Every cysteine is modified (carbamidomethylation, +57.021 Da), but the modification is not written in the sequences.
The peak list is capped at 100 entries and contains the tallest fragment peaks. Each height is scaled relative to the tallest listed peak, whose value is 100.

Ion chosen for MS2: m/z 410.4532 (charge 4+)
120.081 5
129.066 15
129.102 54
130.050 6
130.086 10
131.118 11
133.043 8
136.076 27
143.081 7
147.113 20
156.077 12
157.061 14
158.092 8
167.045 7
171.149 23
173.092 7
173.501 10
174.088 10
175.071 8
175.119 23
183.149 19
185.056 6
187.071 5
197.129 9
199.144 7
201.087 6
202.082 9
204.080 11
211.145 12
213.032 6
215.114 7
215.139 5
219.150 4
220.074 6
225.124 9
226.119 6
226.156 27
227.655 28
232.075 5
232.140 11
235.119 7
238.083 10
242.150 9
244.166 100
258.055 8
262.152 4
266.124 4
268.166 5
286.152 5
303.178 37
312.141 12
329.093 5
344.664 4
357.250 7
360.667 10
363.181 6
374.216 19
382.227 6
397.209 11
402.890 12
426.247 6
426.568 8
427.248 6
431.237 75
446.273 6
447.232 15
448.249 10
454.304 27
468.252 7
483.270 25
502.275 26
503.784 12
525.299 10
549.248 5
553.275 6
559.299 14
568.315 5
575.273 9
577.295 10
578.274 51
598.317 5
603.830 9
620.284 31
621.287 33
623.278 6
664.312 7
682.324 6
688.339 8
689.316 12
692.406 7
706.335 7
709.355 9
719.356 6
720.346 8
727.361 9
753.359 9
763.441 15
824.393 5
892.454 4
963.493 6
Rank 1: NSCAAEDKATHPLPK, probability 99%
PTMs: only the fixed ones | Precursor mass error: +0.3 ppm | Explained intensity: 32% | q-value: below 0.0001 | Taxon: Mus musculus
Peak identities:
- 147.113: y1 +K
- 244.166: y2 +P
- 357.250: y3 +L
- 454.304: y4 +P
- 227.655: y4^2+
- 692.406: y6 +TH
- 763.441: y7 +A
- 382.227: y7^2+
- 446.273: y8^2+ +K
- 503.784: y9^2+ +D
- 568.315: y10^2+ +E
- 603.830: y11^2+ +A
- 402.890: y11^3+
- 426.568: y12^3+ +A
- 719.356: y13^2+ +C
- 202.082: b2 +NS
- 129.102: y1-H2O
- 130.086: y1-NH3
- 226.156: y2-H2O
- 559.299: y10-H2O^2+
- 185.056: b2-NH3
- 689.316: b13-H2O^2+
- 174.088: a2
- 133.043: C(cam) immonium

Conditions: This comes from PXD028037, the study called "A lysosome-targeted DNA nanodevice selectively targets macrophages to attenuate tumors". The sample was prepared from Mus musculus. The study asks why tumor-associated macrophages cross-present antigens poorly, linking this to hyperactive lysosomal cysteine protease activity, and tests a lysosome-targeted DNA nanodevice (E64-DNA) that inhibits these proteases in mouse tumor models. Proteomics compared whole-cell lysates of M1 and M2 bone marrow-derived macrophages and sorted M1-like and M2-like tumor-associated macrophages. Protease used: trypsin. Instrument and fragmentation method: Orbitrap Fusion Lumos, HCD.